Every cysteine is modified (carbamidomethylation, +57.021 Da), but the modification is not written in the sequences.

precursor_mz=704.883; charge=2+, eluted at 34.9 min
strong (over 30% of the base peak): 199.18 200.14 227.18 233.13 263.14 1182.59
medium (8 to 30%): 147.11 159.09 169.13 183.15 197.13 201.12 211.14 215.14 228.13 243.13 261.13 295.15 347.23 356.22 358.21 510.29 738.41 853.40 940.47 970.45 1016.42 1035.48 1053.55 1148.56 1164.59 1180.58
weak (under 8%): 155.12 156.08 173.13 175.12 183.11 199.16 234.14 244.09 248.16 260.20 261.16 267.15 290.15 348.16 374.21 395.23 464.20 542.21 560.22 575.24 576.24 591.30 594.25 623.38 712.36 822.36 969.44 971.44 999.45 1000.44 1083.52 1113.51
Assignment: LIELSDDIYSLK
Est. probability: 99%
Chemical formula: C64H105N13O22
Calculated mass: 1407.7497 Da
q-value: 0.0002
Neutral mass: 1407.751 Da
Order not fixed by the main ion series: S5-D6
Peaks accounted for:
199.18 → a2
1182.59 → y10
227.18 → b2
940.47 → y8
1053.55 → y9
147.11 → y1
356.22 → b3
510.29 → y4
347.23 → y3
1164.59 → y10-H2O
738.41 → y6
623.38 → y5
260.20 → y2

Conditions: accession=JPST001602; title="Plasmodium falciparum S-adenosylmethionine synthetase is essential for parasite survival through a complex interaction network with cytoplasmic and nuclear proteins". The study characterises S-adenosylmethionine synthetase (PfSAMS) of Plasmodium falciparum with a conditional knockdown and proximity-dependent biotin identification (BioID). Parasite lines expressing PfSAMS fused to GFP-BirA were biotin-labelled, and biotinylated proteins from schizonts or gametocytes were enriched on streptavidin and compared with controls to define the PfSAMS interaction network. Experimental condition: organism: Plasmodium falciparum; strain: NF54; extract: streptavidin pull-down of biotinylated proteins; method: nanoLC-MS/MS Orbitrap Exploris 480 DDA positive mode. Digestion of the proteins employed trypsin. Spectra were acquired by HCD fragmentation.